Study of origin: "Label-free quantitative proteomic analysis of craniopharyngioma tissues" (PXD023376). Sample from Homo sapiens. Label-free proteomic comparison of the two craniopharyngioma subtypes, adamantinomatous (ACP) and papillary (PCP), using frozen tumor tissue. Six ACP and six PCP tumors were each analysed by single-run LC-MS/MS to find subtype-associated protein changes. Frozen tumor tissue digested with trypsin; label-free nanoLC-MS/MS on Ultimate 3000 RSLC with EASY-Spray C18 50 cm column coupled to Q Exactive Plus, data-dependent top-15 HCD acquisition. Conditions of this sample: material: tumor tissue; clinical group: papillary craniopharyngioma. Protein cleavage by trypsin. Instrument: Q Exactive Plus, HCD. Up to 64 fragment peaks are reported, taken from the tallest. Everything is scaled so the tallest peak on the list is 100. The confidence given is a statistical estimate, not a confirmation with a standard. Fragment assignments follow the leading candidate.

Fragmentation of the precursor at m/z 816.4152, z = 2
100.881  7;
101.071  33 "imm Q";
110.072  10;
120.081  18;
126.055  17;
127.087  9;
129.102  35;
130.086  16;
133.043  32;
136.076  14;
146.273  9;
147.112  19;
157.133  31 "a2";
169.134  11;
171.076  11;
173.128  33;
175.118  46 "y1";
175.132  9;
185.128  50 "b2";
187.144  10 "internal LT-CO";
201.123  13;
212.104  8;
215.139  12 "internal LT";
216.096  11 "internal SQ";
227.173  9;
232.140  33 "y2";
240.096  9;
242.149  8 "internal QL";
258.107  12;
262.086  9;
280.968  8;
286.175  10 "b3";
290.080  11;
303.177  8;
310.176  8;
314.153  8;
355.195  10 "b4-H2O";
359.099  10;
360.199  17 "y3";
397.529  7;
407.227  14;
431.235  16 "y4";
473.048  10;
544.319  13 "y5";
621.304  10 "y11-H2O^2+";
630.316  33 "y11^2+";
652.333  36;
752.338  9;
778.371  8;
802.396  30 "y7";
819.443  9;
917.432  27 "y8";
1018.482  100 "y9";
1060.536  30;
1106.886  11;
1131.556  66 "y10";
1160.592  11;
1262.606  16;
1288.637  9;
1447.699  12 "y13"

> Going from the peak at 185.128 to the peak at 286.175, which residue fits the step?
Between the peaks lies a gap of 101.047, matching threonine (T), for which the residue mass is 101.048.

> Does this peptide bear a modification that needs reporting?
No reportable modification.

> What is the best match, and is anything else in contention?
#1 ALTSQLTDEELAQGR, 0.99

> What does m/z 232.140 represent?
m/z 232.140, ion y2, the last 2 residues (GR), charge 1+.

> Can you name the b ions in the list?
b2 and b3.